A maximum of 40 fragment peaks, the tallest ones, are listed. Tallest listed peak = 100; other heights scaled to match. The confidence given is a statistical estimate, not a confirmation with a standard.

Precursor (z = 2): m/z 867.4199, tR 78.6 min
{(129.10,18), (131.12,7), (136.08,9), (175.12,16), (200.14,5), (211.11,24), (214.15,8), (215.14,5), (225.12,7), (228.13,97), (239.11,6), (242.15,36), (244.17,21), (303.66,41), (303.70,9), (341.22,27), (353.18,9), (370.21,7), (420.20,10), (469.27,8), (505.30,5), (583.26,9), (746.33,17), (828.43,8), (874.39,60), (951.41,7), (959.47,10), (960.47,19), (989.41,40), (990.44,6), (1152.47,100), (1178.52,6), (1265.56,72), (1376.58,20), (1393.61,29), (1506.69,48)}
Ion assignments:
  175.12 y1
  420.20 y3
  583.26 y4
  746.33 y5
  874.39 y6
  989.41 y7
  1152.47 y8
  1265.56 y9
  1393.61 y10
  1506.69 y11
  228.13 b2
  341.22 b3
  469.27 b4
  1376.58 y10-NH3
  211.11 b2-NH3
  200.14 a2
  214.15 int QL-CO
  242.15 int QL
  370.21 int QLQ
  136.08 imm(Y)
Assignment: VQLQIYDQYYNMR
How sure: very strong, 99%
Mods: none
Molecular formula: C78H116N20O23S
Precursor mass error: +0.6 ppm
Bonds covered: 10 of 12
Protein: Peptidase T (pepT, Q8CWX9)
Position in protein: 312-324
Measured neutral mass: 1732.825 Da

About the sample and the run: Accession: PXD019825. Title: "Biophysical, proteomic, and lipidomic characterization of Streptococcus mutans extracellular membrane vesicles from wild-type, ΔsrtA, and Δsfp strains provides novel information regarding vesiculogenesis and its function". The biological source of the sample is Streptococcus mutans serotype C. Experimental condition: material: cytoplasmic membrane; medium: Terleckyj defined medium; genotype: wild type. The digestion used trypsin. The instrument used was Q Exactive HF.